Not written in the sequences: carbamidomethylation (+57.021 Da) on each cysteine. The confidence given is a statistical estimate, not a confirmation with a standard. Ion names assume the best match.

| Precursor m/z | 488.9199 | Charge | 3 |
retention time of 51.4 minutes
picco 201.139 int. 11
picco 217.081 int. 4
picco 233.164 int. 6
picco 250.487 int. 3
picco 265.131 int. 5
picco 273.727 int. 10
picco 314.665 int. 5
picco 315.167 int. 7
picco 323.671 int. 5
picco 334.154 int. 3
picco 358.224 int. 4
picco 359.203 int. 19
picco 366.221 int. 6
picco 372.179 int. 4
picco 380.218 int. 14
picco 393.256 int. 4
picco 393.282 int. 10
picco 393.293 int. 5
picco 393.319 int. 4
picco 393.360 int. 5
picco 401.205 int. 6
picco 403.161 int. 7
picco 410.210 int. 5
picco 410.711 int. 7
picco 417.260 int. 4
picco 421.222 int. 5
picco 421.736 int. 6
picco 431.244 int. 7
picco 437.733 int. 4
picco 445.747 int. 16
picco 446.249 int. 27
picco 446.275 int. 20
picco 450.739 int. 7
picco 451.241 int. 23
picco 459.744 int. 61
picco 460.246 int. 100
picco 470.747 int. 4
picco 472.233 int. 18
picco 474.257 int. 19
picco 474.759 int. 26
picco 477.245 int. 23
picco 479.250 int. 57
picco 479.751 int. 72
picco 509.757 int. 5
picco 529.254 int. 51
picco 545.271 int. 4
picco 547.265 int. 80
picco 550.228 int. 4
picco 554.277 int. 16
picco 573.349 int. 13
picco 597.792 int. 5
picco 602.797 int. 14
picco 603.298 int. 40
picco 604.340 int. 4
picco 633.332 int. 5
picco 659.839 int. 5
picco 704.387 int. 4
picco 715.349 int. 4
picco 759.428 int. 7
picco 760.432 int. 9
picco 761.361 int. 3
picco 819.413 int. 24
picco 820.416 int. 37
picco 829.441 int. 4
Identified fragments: y3 = 359.203; y5 = 547.265; y6^2 = 323.671; y7 = 761.361; b3 = 417.260; b5 = 704.387; b6 = 819.413; b6^2 = 410.210; b7^2 = 459.744; y4-H2O = 472.233; y5-H2O = 529.254; y5-H2O^2 = 265.131; y6-H2O^2 = 314.665; y7-H2O^2 = 372.179; b6-H2O^2 = 401.205; b7-H2O^2 = 450.739; b8-H2O^2 = 479.250; int TD = 217.081; int FW = 334.154; int WTD = 403.161; int FWTD = 550.228
Best candidate: RLFWTDVGMSPR (0.90)
Molecular formula: C66H101N19O17S
Theoretical neutral mass: 1463.7344 Da
Matched intensity: 38%
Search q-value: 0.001
Protein match: Pro-epidermal growth factor (Egf, P01132)
Residues: 617-628
Organism: Mus musculus
Neutral mass: 1463.738 Da
Stretches of unproven order: R1-F3, W4-T5, G8-M9, S10-R12

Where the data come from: Species: Mus musculus. Sample conditions: genotype: humanized sickle cell disease (Townes); material: urinary exosomes. Proteins were proteolysed with trypsin. Fragment spectra were generated by CID and measured on LTQ Orbitrap.